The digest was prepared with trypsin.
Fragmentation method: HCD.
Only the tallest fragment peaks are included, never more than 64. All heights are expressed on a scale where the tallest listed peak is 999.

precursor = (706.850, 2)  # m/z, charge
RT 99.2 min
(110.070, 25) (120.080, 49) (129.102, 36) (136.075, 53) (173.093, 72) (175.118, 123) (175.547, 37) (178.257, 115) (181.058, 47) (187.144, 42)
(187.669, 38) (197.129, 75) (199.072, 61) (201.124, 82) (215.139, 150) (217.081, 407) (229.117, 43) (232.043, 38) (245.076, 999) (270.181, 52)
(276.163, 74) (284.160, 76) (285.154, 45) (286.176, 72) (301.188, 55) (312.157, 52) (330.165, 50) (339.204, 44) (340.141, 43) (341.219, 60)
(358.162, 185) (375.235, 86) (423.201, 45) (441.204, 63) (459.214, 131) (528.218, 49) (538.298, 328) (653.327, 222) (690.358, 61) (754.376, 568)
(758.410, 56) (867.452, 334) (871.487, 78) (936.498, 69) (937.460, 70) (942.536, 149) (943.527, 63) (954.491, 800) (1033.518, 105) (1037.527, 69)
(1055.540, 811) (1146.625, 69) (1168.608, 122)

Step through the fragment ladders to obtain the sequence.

Given a precursor m/z of 706.850 and a charge of 2+, the neutral mass equals 1411.685 Da.

y ions in order from the C-terminus, measured from water plus a proton (19.018):
y1 175.118: +156.100 = R
y2 276.163: +101.045 = T
y3 375.235: +99.072 = V
y4 538.298: +163.063 = Y
y5 653.327: +115.029 = D
y6 754.376: +101.049 = T
y7 867.452: +113.076 = L/I
y8 954.491: +87.039 = S
y9 1055.540: +101.049 = T
y10 1168.608: +113.068 = L/I
What is left from the last y ion to MH+: 244.08 = a gap (could be D + E, or M(+15.99) + P, in either order)

b series | from N-terminus | start H+ (1.007):
b2 245.076: +244.069 = a gap (could be D + E, or M(+15.99) + P, in either order)
b3 358.162: +113.086 = L/I
b4 459.214: +101.052 = T

These singly charged ions give only part of the sequence: (244.069 Da)LTSLTDYVTR. L = Leu or Ile.

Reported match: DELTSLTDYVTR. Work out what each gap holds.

244.069 Da is DE, whose residues add up to 244.070.
Peptide mass: 1411.683 Da (calculated).

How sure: 0.99
Peak labels: 245.08 is b2; 1055.54 is y9; 954.49 is y8; 754.38 is y6; 217.08 is a2; 867.45 is y7; 538.30 is y4; 653.33 is y5; 358.16 is b3; 215.14 is int LT; 459.21 is b4; 175.12 is y1; 1168.61 is y10; 375.24 is y3; 201.12 is int SL; 197.13 is int LT-H2O; 276.16 is y2; 937.46 is y8-NH3; 1037.53 is y9-H2O; 441.20 is b4-H2O; 136.08 is imm(Y); 330.17 is a3; 187.14 is int LT-CO